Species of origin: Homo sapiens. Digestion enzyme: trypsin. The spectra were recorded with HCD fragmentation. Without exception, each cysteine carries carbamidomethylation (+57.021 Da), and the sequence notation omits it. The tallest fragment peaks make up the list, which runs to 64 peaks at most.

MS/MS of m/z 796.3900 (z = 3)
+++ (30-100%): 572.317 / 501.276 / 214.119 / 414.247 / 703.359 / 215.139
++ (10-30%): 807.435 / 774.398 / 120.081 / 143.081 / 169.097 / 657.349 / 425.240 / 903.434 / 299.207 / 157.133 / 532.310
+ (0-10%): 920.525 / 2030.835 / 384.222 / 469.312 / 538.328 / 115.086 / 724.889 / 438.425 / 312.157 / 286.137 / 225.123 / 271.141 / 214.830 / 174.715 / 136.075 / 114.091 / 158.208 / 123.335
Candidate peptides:
- EISLLNSIHENFSQ(deam)AMASPAAR (leaning)
- EISLLNSIHEN(deam)FSQAMASPAAR (doubtful)
Too few site-determining ions to place the modification firmly.
Taxon: Homo sapiens
Fragment ions, assuming the first: 115.086 (int(AA-CO)), 120.081 (imm. F), 143.081 (int(AA)), 169.097 (int(PA)), 215.139 (a2), 225.123 (b2-H2O), 312.157 (b3-H2O), 414.247 (y4), 425.240 (b4-H2O), 501.276 (y5), 538.328 (b5-H2O), 572.317 (y6), 703.359 (y7), 774.398 (y8), 903.434 (y9)